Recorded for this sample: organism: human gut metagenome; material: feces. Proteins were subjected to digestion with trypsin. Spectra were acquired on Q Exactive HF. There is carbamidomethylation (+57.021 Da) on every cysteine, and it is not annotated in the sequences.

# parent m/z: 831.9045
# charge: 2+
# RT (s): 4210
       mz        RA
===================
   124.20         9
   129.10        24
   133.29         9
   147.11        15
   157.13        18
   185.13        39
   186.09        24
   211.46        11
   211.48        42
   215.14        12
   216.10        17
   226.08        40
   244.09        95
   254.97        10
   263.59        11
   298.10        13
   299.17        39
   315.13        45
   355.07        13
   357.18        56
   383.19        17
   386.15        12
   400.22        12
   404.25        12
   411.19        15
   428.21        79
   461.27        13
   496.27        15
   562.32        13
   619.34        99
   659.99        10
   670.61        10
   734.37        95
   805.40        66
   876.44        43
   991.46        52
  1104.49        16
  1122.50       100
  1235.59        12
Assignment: LANEIMDAAN(deam)GTGSAVK
Confidence: 99%
Also possible: none
Mods: deamidation on N10 | Formula: C68H115N19O27S | Calculated mass: 1661.7931 Da | Explained intensity: 84% | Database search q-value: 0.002 | Residues whose order the peaks leave open: L1-A2, S14-V16
Ions assigned:
* 129.10 = y1-H2O
* 147.11 = y1
* 157.13 = a2
* 185.13 = b2
* 186.09 = internal-AN
* 216.10 = internal-GTG
* 226.08 = internal-NE-H2O
* 244.09 = internal-NE
* 299.17 = b3
* 315.13 = internal-ANE
* 357.18 = internal-NEI
* 400.22 = a4
* 404.25 = y4
* 411.19 = b4-NH3
* 428.21 = b4
* 461.27 = y5
* 562.32 = y6
* 619.34 = y7
* 734.37 = y8
* 805.40 = y9
* 876.44 = y10
* 991.46 = y11
* 1104.49 = y12-H2O
* 1122.50 = y12
* 1235.59 = y13